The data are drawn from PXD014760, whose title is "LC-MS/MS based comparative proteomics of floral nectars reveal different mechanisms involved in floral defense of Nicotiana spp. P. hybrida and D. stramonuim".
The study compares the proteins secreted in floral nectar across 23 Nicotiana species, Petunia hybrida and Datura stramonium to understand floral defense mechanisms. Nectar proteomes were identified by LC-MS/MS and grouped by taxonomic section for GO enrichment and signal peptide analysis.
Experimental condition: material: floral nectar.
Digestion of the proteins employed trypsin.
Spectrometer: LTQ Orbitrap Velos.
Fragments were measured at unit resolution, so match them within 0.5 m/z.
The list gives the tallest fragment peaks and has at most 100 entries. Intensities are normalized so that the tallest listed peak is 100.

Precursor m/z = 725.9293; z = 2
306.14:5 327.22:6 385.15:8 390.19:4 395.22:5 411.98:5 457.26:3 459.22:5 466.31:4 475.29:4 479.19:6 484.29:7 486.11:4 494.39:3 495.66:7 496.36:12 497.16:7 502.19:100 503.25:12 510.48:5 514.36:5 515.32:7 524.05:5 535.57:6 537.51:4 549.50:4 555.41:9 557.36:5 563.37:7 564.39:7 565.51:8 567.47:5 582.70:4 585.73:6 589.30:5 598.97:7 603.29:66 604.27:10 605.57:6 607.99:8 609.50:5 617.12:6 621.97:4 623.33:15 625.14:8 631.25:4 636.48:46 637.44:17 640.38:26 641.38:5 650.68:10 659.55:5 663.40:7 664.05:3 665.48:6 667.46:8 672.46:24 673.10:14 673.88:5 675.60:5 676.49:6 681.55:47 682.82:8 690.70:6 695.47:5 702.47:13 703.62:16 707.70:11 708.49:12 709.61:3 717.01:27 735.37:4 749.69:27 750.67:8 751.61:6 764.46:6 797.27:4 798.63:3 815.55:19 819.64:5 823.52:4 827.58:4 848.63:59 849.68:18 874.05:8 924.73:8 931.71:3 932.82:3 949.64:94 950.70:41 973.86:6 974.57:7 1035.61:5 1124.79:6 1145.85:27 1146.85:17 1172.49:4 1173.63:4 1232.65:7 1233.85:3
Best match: TPKPLVIVTPVSEA
ID confidence: high, 99%
Modified residues: none | Mass error: -0.2 ppm | Share of listed intensity explained: 58% | Cleavages seen: 8 of 13 | Measured neutral mass: 1449.844 Da | Termini: one end was not made by the enzyme | Order not shown by the fragments: T1-K3, P4-L5, P10-V11, S12-E13
Matched peaks: 306.14 is y3 | 327.22 is b3 | 484.29 is y5-H2O | 502.19 is y5 | 503.25 is y5+i | 537.51 is b5 | 603.29 is y6 | 604.27 is y6+i | 636.48 is b6 | 637.44 is b6+i | 681.55 is b13^2 | 702.47 is y7 | 717.01 is precursor-H2O^2 | 749.69 is b7 | 750.67 is b7+i | 815.55 is y8 | 848.63 is b8 | 849.68 is b8+i | 931.71 is b9-H2O | 949.64 is b9 | 950.70 is b9+i | 1124.79 is y11 | 1145.85 is b11 | 1146.85 is b11+i